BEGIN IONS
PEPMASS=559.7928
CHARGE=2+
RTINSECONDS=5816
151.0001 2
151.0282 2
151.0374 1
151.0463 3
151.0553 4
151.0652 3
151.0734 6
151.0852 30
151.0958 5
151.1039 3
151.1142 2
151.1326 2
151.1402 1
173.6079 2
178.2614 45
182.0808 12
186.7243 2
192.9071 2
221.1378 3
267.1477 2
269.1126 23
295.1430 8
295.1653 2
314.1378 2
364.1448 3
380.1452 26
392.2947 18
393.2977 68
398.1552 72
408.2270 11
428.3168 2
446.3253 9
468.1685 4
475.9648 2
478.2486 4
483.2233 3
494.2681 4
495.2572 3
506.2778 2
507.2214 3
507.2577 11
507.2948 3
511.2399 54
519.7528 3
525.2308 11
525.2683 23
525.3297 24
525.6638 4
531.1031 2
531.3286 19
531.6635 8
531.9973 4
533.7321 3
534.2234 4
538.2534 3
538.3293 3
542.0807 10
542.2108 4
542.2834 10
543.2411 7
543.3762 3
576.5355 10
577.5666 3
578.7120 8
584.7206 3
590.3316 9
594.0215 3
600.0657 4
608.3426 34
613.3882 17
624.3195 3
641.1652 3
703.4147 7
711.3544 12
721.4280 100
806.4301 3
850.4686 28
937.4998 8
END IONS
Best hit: FFISLLESY
ID confidence: 0.99
Not ruled out: none close
Molecular formula: C56H79N9O15; Theoretical neutral mass: 1117.5696 Da; Matched intensity: 48%; Backbone bonds with an ion: 7 of 8; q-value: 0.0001; Protein: THO complex subunit 2 (THOC2, Q8NI27); Location: 227-235; Taxon: Homo sapiens; Precursor neutral mass: 1117.571 Da; Order not fixed by the main ion series: none
Matched peaks: 182.0808: y1, 267.1477: a2, 269.1126: y2, 295.1430: b2, 380.1452: y3-H2O, 398.1552: y3, 408.2270: b3, 495.2572: b4, 511.2399: y4, 590.3316: b5-H2O, 608.3426: b5, 624.3195: y5, 703.4147: b6-H2O, 711.3544: y6, 721.4280: b6, 806.4301: y7-H2O, 850.4686: b7, 937.4998: b8

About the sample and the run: The sample derives from Homo sapiens. The workflow contained no protease digestion step. Fragmentation was carried out by CID, with Orbitrap Fusion Lumos as the instrument.